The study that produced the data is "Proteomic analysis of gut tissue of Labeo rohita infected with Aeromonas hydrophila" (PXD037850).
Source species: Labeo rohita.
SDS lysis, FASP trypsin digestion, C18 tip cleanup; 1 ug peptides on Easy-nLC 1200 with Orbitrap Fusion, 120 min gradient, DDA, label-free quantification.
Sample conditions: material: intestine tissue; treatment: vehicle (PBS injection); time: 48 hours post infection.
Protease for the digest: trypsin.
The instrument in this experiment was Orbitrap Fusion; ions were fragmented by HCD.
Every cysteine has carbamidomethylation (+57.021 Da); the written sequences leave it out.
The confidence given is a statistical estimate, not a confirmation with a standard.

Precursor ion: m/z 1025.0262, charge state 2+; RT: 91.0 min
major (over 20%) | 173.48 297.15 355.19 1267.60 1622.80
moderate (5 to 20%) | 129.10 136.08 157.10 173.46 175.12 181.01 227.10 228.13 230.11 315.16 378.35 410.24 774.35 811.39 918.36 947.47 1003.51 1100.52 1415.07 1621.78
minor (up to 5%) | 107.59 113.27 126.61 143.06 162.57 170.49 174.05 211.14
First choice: (+43.01)-LASLPEKPAPIDWSYYR - 0.35
Measured neutral mass: 2048.038 Da
Assignments:
mz,ion
129.10,a1
136.08,imm. Y
157.10,b1
175.12,y1
211.14,int LP
227.10,int PE
228.13,b2
297.15,b3-H2O
315.16,b3
355.19,int PEK
410.24,b4-H2O
774.35,y5
811.39,y13++
1267.60,y10
1621.78,y13
1622.80,y13 13C